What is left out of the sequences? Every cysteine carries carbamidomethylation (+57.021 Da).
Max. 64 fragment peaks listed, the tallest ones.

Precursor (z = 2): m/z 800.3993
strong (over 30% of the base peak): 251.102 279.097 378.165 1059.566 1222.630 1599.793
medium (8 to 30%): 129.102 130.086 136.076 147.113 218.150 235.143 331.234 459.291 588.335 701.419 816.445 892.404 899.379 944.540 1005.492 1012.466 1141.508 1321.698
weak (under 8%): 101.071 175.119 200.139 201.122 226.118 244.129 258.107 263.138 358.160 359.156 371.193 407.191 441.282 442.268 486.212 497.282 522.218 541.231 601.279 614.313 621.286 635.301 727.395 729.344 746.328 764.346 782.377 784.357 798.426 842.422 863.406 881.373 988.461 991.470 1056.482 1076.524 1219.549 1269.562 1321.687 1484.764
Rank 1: DYVYDKDIEQIAK (99%)
Theoretical neutral mass: 1598.7828 Da
Precursor mass error: +0.8 ppm
Matched intensity: 86%
Bonds covered: 12 of 12
Order taken from the database: none
Fragment ions: {"101.07": "imm(Q)", "129.10": "y1-H2O", "130.09": "y1-NH3", "136.08": "imm(Y)", "147.11": "y1", "200.14": "y2-H2O", "201.12": "y2-NH3", "218.15": "y2", "235.14": "int YV-CO", "244.13": "int DK", "251.10": "a2", "258.11": "int EQ", "263.14": "int YV", "279.10": "b2", "331.23": "y3", "358.16": "int DIE", "359.16": "int DKD", "371.19": "int IEQ", "378.17": "b3", "407.19": "int YDK", "441.28": "y4-H2O", "442.27": "y4-NH3", "459.29": "y4", "522.22": "int YDKD", "541.23": "b4", "588.34": "y5", "701.42": "y6", "784.36": "b6", "816.45": "y7", "881.37": "b7-H2O", "899.38": "b7", "944.54": "y8", "1012.47": "b8", "1059.57": "y9", "1141.51": "b9", "1222.63": "y10", "1269.56": "b10", "1321.70": "y11", "1484.76": "y12", "1599.79": "precursor"}

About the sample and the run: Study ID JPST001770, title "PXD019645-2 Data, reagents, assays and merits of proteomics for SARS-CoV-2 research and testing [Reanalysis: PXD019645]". Protein cleavage by trypsin. The instrument used was Orbitrap Fusion Lumos.